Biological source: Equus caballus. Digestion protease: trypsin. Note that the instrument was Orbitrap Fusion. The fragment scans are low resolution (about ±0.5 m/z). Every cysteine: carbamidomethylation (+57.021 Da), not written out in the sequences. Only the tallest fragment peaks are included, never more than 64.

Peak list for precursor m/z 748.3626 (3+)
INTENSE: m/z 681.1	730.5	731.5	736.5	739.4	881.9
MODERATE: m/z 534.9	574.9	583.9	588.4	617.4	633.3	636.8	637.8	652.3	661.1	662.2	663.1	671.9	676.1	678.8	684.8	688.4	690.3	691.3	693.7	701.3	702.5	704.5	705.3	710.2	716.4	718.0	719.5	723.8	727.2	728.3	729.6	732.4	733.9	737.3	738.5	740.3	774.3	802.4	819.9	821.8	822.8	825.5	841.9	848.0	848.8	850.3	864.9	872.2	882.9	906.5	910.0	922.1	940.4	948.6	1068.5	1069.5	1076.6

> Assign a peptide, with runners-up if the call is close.
KSSVIM(ox)EDGLVQDEFSESVK
Confidence in the match: 0.99

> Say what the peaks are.
b11(2+) (588.4); b12(2+) (652.3); b13(2+) (710.2); y7 (825.5); b15(2+) (848.0); y15(2+) (864.9); b8 (906.5); y8 (940.4); y9 (1068.5); y9 13C (1069.5); b10 (1076.6)

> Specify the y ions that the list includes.
y7, y8, y9 and y15.

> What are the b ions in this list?
b8, b10, b11, b12, b13 and b15.